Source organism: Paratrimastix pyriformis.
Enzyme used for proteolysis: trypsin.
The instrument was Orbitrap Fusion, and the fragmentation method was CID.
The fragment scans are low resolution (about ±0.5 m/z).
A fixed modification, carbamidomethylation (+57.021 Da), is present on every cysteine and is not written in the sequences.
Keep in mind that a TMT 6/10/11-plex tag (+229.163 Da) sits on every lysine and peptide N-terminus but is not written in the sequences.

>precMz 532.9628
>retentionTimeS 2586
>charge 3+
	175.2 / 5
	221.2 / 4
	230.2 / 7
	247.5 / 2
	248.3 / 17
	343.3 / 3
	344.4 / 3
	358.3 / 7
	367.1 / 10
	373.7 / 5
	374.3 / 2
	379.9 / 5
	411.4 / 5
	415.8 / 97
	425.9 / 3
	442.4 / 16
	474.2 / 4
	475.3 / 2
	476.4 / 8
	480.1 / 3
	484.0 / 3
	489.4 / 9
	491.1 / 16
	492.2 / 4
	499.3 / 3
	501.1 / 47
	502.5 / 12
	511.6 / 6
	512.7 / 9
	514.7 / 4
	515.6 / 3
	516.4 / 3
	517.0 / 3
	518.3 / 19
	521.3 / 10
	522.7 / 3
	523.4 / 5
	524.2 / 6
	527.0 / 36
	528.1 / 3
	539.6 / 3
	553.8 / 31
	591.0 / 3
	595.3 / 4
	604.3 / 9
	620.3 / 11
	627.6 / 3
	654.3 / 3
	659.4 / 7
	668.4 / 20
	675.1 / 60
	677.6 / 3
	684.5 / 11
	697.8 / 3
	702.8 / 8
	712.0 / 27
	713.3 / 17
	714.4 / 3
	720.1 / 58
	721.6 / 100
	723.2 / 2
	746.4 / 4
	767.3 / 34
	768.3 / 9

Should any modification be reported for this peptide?
No modification to report.

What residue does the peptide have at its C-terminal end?
R (arginine).

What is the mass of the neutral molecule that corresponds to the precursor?
The neutral mass is 1595.867 Da, from (m/z − 1.00728) × 3.

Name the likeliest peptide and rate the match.
QKDFETQSR
How sure: 0.99

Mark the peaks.
415.8 (b3^2+); 489.4 (b4^2+); 491.1 (y4); 492.2 (y4 isotope); 527.0 (precursor-H2O^3+); 553.8 (b5^2+); 604.3 (b6^2+); 620.3 (y5 or y8^2+); 668.4 (b7^2+); 702.8 (b8-H2O^2+); 712.0 (b8^2+); 767.3 (y6); 768.3 (y6 isotope)

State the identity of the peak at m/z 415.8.
The signal at m/z 415.8 corresponds to b3^2+, namely the first 3 residues (QKD), charge 2+.